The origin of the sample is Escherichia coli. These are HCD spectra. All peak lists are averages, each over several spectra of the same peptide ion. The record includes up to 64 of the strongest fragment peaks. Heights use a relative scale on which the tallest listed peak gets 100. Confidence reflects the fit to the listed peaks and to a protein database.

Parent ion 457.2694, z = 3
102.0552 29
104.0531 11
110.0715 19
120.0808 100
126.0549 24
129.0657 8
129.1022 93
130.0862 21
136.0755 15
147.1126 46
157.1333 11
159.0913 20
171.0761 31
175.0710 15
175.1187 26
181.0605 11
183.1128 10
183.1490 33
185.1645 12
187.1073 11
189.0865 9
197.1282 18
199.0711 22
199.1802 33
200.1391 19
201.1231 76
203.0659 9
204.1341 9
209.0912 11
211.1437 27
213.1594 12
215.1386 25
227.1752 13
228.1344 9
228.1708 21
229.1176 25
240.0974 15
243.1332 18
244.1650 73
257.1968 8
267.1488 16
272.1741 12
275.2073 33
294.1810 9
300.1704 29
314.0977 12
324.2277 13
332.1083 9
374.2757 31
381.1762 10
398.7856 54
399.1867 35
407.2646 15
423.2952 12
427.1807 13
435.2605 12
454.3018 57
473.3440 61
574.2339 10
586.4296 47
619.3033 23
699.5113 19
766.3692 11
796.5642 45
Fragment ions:
y1 +K: 147.1126
y2 +K: 275.2073
y3 +V: 374.2757
y4 +V: 473.3440
y5 +I: 586.4296
y6 +L: 699.5113
y7 +P: 796.5642
y7 2+: 398.7856
b3 +ESD: 332.1083
b5 +IE: 574.2339
y1-H2O: 129.1022
y1-NH3: 130.0862
y2-H2O: 257.1968
y8-H2O 2+: 454.3018
b2-H2O: 199.0711
b3-H2O: 314.0977
b4-H2O: 427.1807
a1: 102.0552
a2: 189.0865
internal PLI: 324.2277
internal PLIV: 423.2952
Candidate peptides: {"ESDIEPLIVVKK": "99%"}
Protein: Bifunctional glutathionylspermidine synthetase/amidase (gss, P0AES0)